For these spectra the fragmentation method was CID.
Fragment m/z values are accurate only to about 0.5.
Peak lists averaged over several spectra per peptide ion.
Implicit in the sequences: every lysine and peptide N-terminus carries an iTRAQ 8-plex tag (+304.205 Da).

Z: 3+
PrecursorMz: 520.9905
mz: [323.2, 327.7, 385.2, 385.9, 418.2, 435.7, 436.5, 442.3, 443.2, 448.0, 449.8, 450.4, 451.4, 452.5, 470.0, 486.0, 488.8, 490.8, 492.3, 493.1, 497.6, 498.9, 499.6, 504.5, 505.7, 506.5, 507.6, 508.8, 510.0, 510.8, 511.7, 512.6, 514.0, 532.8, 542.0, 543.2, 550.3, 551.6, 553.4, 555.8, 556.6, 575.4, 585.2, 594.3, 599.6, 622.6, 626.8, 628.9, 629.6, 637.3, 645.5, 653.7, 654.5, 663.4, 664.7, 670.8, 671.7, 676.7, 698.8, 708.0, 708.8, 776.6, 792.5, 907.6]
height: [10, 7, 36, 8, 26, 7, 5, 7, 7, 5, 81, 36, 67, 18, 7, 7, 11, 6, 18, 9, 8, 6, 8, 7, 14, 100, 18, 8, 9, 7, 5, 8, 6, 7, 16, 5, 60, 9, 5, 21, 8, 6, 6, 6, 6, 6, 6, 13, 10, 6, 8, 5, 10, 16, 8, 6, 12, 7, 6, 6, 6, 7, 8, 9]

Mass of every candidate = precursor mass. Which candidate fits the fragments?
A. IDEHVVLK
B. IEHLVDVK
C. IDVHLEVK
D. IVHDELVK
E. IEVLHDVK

Option D.

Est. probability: 0.99
Annotation: 506.5 = b6(2+); 449.8 = b5(2+); 451.4 = y1; 550.3 = y2; 385.2 = b4(2+); 418.2 = b1; 555.8 = b7(2+); 452.5 = y1 isotope; 663.4 = y3; 654.5 = b3; 907.6 = y5; 645.5 = y3-18; 792.5 = y4